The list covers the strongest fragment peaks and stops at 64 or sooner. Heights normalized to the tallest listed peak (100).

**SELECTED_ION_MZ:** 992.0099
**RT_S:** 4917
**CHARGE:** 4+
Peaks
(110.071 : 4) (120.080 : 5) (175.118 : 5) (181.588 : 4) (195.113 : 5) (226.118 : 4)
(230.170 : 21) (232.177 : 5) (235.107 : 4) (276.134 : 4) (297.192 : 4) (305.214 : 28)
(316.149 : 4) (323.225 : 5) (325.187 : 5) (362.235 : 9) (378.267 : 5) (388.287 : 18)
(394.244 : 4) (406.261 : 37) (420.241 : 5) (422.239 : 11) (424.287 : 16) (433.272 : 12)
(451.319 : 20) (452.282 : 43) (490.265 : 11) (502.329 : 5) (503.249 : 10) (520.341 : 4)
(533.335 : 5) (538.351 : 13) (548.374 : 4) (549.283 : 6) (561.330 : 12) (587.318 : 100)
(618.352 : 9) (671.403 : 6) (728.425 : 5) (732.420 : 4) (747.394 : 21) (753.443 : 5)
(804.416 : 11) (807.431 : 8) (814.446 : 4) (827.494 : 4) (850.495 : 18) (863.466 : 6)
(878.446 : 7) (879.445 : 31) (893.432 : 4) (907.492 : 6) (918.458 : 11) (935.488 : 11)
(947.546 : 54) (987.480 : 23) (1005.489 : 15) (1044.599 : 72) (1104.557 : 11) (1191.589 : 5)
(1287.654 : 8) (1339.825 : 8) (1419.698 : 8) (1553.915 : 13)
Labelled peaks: 1044.599: y7; 947.546: y6; 305.214: tag ion; 987.480: b8-18; 747.394: b5; 451.319: y1; 850.495: y5; 1005.489: b8; 538.351: y2; 433.272: b2; 561.330: b3; 804.416: b6; 918.458: b7; 1104.557: b9; 362.235: b1; 618.352: b4; 1419.698: b12; 1287.654: b11-17; 120.080: F immonium; 533.335: a3; 753.443: y4; 195.113: int PP; 1191.589: b10; 276.134: int FQ; 732.420: int SK(+304.21)PD; 520.341: y2-18; 316.149: int SLD; 814.446: int YMSK(+304.21)
Likeliest peptide: (+304.21)-GAQGEGNSVSLDFQNSYMSK(+304.21)PDPPPSQSK(+304.21)
Reliability: 99%
Other contenders: nothing close
Mass error: +0.3 ppm
Explained intensity: 47%
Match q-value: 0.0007
Taxon: Mus musculus
Neutral mass: 3964.010 Da
Residues whose order the peaks leave open: L11-D12, F13-D22, S26-Q27

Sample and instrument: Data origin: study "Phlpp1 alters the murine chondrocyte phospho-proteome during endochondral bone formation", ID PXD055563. The biological material was derived from Mus musculus. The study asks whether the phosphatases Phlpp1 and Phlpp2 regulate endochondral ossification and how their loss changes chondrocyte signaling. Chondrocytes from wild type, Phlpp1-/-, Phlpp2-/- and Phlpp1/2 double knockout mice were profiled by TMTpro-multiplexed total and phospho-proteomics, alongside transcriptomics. Recorded for this sample: material: chondrocytes; extract: total protein (unenriched); fraction: 04. Proteins were proteolysed with trypsin. Spectrometer: Orbitrap Fusion Lumos.